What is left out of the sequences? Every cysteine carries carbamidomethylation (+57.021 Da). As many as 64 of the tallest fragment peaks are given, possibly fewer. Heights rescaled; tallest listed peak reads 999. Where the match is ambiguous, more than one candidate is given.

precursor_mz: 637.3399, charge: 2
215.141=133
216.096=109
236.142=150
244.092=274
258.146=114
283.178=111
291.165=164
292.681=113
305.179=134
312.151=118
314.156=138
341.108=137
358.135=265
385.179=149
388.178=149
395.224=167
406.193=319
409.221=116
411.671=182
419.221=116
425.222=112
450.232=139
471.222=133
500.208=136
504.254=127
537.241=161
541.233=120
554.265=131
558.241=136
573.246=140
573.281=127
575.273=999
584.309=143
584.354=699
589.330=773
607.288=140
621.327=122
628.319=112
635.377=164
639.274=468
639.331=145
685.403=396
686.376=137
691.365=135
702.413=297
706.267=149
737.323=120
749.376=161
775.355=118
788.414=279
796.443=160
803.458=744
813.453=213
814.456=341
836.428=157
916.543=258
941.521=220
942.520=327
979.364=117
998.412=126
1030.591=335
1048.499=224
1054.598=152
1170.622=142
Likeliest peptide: NENLTLGLNSAK
Probability: 0.99
Alternatives: n/a
Formula: C53H92N16O20
Precursor mass error: -1.7 ppm
Intensity explained: 27%
Bond coverage: 7 of 11
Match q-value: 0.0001
Order taken from the database: N1-E2, G7-L8, S10-K12
Interpreted peaks:
305.18: y3
419.22: y4
589.33: y6
702.41: y7
803.46: y8
916.54: y9
1030.59: y10
244.09: b2
358.14: b3
471.22: b4
341.11: b3-NH3
554.27: b5-H2O
216.10: a2

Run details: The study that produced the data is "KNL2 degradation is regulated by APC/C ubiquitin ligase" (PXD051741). The sample analysed here came from Arabidopsis thaliana. Sample conditions: extract: IgG bead affinity purification, in-gel tryptic digest. Enzymatic digestion was performed using trypsin. Spectra were acquired on maXis.